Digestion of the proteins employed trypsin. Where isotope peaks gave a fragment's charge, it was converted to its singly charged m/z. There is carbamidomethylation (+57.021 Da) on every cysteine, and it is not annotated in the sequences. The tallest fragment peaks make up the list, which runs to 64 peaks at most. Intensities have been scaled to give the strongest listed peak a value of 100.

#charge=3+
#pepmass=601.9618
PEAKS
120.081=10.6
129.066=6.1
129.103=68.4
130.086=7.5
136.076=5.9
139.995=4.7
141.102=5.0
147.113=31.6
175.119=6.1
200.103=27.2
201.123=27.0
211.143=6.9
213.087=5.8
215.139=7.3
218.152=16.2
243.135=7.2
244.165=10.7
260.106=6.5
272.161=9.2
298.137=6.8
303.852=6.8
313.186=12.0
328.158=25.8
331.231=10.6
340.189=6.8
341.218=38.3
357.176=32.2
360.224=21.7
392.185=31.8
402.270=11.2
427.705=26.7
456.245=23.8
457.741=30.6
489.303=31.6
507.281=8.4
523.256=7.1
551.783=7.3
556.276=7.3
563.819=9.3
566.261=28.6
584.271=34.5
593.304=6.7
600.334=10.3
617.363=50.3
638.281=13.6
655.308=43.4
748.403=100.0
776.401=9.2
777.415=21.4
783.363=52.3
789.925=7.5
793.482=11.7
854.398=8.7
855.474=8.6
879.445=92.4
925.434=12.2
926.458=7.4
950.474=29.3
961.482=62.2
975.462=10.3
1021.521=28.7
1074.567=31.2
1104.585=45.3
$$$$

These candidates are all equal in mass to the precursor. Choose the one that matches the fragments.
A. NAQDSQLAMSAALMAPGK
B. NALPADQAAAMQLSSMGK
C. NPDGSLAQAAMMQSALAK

Option C: NPDGSLAQAAMMQSALAK.

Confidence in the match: 95%
Fragment assignments: {"y1": 147.113, "y2": 218.152, "y3": 331.231, "y4": 402.270, "y5": 489.303, "y6": 617.363, "y7": 748.403, "y8": 879.445, "y9": 950.474, "y10": 1021.521, "b6": 584.271, "b7": 655.308, "b8": 783.363, "b9": 854.398, "b10": 925.434, "y1-H2O": 129.103, "y1-NH3": 130.086, "y2-NH3": 201.123, "y6-NH3": 600.334, "b6-H2O": 566.261, "b7-NH3": 638.281, "a6": 556.276, "internal AQ": 200.103, "internal PD": 213.087, "internal MQ": 260.106, "internal SLA": 272.161, "internal LAQ": 313.186}